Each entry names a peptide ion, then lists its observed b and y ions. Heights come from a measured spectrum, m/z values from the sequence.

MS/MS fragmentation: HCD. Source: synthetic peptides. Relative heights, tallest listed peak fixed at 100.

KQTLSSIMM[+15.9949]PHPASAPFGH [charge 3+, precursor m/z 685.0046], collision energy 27
156.077 | 55 "y1+"; 213.098 | 10 "y2+";
257.161 | 5 "b2+"; 358.208 | 2 "b3+";
457.219 | 7 "y4+"; 509.249 | 2 "y10++";
635.818 | 5 "b11++"; 648.287 | 5 "y12++";
684.344 | 100 "b12++"; 704.829 | 2 "y13++";
748.345 | 5 "y14++"; 783.378 | 19 "y8+";
791.861 | 12 "y15++"; 798.897 | 5 "b15++";
848.403 | 7 "y16++"; 898.927 | 17 "y17++";
949.469 | 10 "b18++"; 962.956 | 5 "y18++";
1017.490 | 5 "y10+"

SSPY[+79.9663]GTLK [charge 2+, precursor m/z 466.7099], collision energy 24
147.113 | 2 "y1+"; 175.071 | 13 "b2+";
379.678 | 100 "y6++"; 423.194 | 6 "y7++";
661.296 | 2 "y5+"; 758.348 | 34 "y6+"

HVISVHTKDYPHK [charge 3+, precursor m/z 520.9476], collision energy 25
147.113 | 18 "y1+"; 237.135 | 48 "b2+";
284.172 | 6 "y2+"; 337.193 | 19 "b6++";
350.219 | 6 "b3+"; 381.224 | 6 "y3+";
387.716 | 12 "b7++"; 394.208 | 2 "y6++";
437.251 | 4 "b4+"; 444.732 | 11 "y7++";
451.764 | 10 "b8++"; 509.277 | 41 "b9++";
513.262 | 7 "y8++"; 536.319 | 8 "b5+";
544.288 | 16 "y4+"; 562.796 | 2 "y9++";
590.809 | 4 "b10++"; 606.312 | 7 "y10++";
639.336 | 5 "b11++"; 659.315 | 9 "y5+";
662.854 | 100 "y11++"; 673.378 | 6 "b6+";
707.865 | 38 "b12++"; 712.388 | 37 "y12++";
774.426 | 1 "b7+"; 787.410 | 9 "y6+";
888.457 | 11 "y7+"; 1025.516 | 2 "y8+";
1180.611 | 2 "b10+"

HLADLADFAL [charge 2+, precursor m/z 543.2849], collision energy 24
132.102 | 16 "y1+"; 203.139 | 26 "y2+";
311.171 | 4 "b6++"; 350.207 | 3 "y3+";
368.685 | 13 "b7++"; 442.219 | 32 "b8++";
477.738 | 22 "b9++"; 550.298 | 4 "b5+";
621.336 | 11 "b6+"; 736.362 | 100 "b7+";
883.431 | 60 "b8+"; 954.468 | 35 "b9+"

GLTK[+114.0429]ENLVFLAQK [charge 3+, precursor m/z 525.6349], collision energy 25
147.113 | 3 "y1+"; 171.113 | 8 "b2+";
272.160 | 2 "b3+"; 275.171 | 4 "y2+";
303.684 | 9 "y5++"; 346.208 | 14 "y3+";
353.218 | 6 "y6++"; 379.196 | 2 "b6++";
435.738 | 9 "b7++"; 459.293 | 17 "y4+";
485.272 | 2 "b8++"; 514.298 | 1 "b4+";
606.361 | 100 "y5+"; 643.341 | 4 "b5+";
652.372 | 7 "y10++"; 702.896 | 39 "y11++";
705.429 | 34 "y6+"; 757.384 | 11 "b6+";
818.513 | 3 "y7+"; 870.468 | 34 "b7+";
932.556 | 2 "y8+"; 969.536 | 5 "b8+";
1061.599 | 3 "y9+"; 1116.605 | 1 "b9+"

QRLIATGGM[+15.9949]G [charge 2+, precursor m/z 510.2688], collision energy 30
223.075 | 37 "y2+"; 280.096 | 12 "y3+";
337.118 | 14 "y4+"; 398.251 | 18 "b3+";
399.235 | 22 "b8++"; 438.165 | 18 "y5+";
472.753 | 12 "b9++"; 509.202 | 4 "y6+";
511.335 | 14 "b4+"; 582.372 | 37 "b5+";
683.420 | 31 "b6+"; 740.441 | 24 "b7+";
797.463 | 100 "b8+"

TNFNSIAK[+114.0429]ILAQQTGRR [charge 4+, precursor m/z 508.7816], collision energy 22
216.098 | 22 "b2+"; 310.514 | 3 "y8+++";
348.209 | 1 "y9+++"; 363.166 | 3 "b3+";
373.207 | 5 "y6++"; 408.725 | 40 "y7++";
428.921 | 15 "y10+++"; 452.600 | 27 "y11+++";
465.267 | 63 "y8++"; 477.209 | 1 "b4+";
489.289 | 12 "y4+"; 490.295 | 5 "y12+++";
495.754 | 8 "b8++"; 519.306 | 8 "y13+++";
521.809 | 48 "y9++"; 552.296 | 4 "b9++";
557.320 | 13 "y14+++"; 564.241 | 8 "b5+";
606.343 | 100 "y15+++"; 608.838 | 2 "b10++";
642.878 | 12 "y10++"; 644.356 | 21 "b11++";
677.325 | 3 "b6+"; 678.397 | 24 "y11++";
734.939 | 4 "y12++"; 748.362 | 2 "b7+";
778.455 | 10 "y13++"; 835.476 | 5 "y14++";
990.500 | 3 "b8+"

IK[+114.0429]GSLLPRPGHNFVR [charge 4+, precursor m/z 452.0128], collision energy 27
175.119 | 4 "y1+"; 274.187 | 3 "y2+";
336.682 | 1 "y5++"; 356.229 | 3 "b2+";
360.533 | 4 "y9+++"; 398.228 | 1 "y10+++";
413.720 | 1 "y7++"; 421.256 | 7 "y3+";
424.251 | 6 "b11+++"; 435.923 | 1 "y11+++";
462.265 | 4 "b12+++"; 464.933 | 1 "y12+++";
483.941 | 7 "y13+++"; 491.770 | 1 "y8++";
500.283 | 5 "b4+"; 511.288 | 1 "b13+++";
535.299 | 16 "y4+"; 540.297 | 100 "y9++";
564.653 | 19 "y14+++"; 567.343 | 10 "b10++";
596.839 | 17 "y10++"; 613.367 | 18 "b5+";
635.873 | 6 "b11++"; 653.381 | 9 "y11++";
696.897 | 5 "y12++"; 725.407 | 12 "y13++";
826.432 | 3 "y7+"